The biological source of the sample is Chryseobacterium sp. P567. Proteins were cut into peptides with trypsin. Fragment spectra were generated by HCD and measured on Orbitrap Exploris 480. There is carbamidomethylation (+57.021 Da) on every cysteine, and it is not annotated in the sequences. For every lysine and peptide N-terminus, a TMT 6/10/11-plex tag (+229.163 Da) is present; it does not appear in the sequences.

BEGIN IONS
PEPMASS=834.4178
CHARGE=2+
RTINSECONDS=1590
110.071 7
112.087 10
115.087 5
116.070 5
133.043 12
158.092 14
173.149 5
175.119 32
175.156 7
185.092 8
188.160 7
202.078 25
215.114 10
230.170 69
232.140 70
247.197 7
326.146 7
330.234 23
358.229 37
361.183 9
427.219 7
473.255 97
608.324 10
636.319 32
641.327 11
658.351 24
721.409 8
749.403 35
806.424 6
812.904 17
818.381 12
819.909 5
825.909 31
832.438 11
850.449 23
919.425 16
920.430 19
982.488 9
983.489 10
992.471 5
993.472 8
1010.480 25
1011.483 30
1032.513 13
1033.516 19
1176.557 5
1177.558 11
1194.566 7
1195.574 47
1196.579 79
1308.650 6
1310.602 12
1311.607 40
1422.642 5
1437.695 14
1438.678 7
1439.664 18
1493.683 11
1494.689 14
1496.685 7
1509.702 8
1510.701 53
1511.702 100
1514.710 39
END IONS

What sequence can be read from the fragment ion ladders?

The precursor sits at m/z 834.4178 with charge 2+, so the neutral mass is 1666.821 Da.

The y series is read from the C-terminus and starts from water plus a proton (19.018):
y1 175.119: +156.101 = R
y2 232.140: +57.021 = G
y3 361.183: +129.043 = E
y? 658.351: +297.168 = a gap, left open
y? 818.381: +160.030 = C(+57.02)
y? 919.425: +101.044 = T
y? 1032.513: +113.088 = L/I
y? 1195.574: +163.061 = Y
y? 1310.602: +115.028 = D
The whole peptide (MH+) lies 357.23 above the last y ion, matching Q with the terminal +229.16

The b series is read from the N-terminus and starts from a proton (1.007):
b1 358.229: +357.222 = Q with the terminal +229.16
b2 473.255: +115.026 = D
b3 636.319: +163.064 = Y
b4 749.403: +113.084 = L/I
b5 850.449: +101.046 = T
b6 1010.480: +160.031 = C(+57.02)
b8 1194.566: +184.086 = a gap consistent with P + S

From b 1194.566, y 361.183 and the neutral mass: 113.09 = L/I

These singly charged ions give only part of the sequence: QDYLTC(184.086 Da)LEGR. Leu and Ile weigh the same, so both are written L.

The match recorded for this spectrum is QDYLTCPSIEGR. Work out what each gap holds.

- PS: calculated 184.085, observed 184.086
The peptide's calculated mass is 1666.819 Da.

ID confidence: 0.99
Annotated peaks: 175.119: y1; 232.140: y2; 361.183: y3; 658.351: y6; 818.381: y7; 919.425: y8; 1032.513: y9; 1195.574: y10; 1310.602: y11; 358.229: b1; 473.255: b2; 636.319: b3; 749.403: b4; 850.449: b5; 1010.480: b6; 1194.566: b8; 158.092: y1-NH3; 215.114: y2-NH3; 641.327: y6-NH3; 832.438: b5-H2O; 992.471: b6-H2O; 1176.557: b8-H2O; 330.234: a1; 608.324: a3; 721.409: a4; 982.488: a6; 825.909: precursor-NH3²⁺; 185.092: int PS; 427.219: int PSIE; 112.087: Imm-R-NH3; 133.043: Imm-C(cam); 230.170: intact tag; 983.489: a6 iso1; 1011.483: b6 iso1